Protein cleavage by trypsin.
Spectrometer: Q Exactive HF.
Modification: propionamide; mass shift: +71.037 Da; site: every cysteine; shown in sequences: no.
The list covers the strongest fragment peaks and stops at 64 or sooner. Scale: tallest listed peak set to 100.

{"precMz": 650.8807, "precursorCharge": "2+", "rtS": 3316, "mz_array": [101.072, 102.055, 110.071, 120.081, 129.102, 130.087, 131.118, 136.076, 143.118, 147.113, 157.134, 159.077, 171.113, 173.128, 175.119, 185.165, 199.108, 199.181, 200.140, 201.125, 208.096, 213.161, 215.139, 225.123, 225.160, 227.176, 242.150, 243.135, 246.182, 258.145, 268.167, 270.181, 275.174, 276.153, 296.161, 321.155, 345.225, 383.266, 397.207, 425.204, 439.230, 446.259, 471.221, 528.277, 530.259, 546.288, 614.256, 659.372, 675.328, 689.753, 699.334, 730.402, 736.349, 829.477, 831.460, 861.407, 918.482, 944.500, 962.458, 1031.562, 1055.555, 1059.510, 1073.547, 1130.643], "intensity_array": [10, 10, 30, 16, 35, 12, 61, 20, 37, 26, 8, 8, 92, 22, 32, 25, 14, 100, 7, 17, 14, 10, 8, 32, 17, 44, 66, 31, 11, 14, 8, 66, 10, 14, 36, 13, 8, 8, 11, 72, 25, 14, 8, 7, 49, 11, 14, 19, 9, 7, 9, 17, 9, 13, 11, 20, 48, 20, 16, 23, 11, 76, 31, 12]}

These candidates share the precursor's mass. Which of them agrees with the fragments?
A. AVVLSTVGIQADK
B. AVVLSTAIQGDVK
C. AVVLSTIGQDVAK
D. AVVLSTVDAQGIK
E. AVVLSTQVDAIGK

Answer: B

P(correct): 90%
Peak annotations:
mz,ion
101.072,Q immonium
129.102,y1-H2O
130.087,y1-NH3
143.118,a2
147.113,y1
171.113,b2
246.182,y2
270.181,b3
383.266,b4
528.277,y5-H2O
546.288,y5
659.372,y6
730.402,y7
831.460,y8
918.482,y9
1031.562,y10
1130.643,y11
Looks chimeric with: LQPTWNDLADK, charge 2, m/z 650.83; its peaks: b2 242.150, y4 446.259, y6 675.328, y7 861.407, y8 962.458, y9 1059.510